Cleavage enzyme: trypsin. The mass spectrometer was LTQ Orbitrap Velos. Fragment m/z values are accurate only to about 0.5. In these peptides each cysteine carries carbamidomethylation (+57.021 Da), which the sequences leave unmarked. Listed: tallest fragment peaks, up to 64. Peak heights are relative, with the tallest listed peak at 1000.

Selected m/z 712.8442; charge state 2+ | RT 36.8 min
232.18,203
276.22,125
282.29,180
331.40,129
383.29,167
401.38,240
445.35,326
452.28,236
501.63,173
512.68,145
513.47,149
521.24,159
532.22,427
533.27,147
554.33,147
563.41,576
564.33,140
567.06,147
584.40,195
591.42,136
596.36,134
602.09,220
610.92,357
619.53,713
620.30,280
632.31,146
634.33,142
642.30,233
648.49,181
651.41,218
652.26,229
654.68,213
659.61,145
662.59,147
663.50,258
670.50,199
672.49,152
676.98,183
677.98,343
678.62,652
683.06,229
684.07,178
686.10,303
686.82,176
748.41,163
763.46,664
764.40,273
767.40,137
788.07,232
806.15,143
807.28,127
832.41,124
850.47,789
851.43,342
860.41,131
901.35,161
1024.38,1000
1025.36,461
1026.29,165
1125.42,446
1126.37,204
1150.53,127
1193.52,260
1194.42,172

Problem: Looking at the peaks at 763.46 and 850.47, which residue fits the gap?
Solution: For a gap of 87.01, the match is serine (S), with residue mass 87.03.

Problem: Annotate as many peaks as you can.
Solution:
| m/z | ion |
|---|---|
| 232.18 | y2 +GR |
| 331.40 | y3 +V |
| 445.35 | y4 +N |
| 532.22 | y5 +S |
| 619.53 | y6 +S |
| 763.46 | y8 +GS |
| 850.47 | y9 +S |
| 662.59 | b6 |
| 1193.52 | b12 |
| 634.33 | a6 |
| 533.27 | y5 13C |
| 764.40 | y8 13C |
| 851.43 | y9 13C |
| 1194.42 | b12 13C |

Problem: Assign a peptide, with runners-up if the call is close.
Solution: ISITCSGSSSNVGR (confidence 99%)

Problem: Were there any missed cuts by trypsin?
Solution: It has none.

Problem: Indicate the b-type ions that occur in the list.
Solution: b6 and b12.

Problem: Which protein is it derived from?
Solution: Ig lamda chain variable region (A0A6B9SDT6), residues 20 to 33.

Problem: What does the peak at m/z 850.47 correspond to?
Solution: m/z 850.47 is identified as y9, representing the last 9 residues (SGSSSNVGR), charge 1+.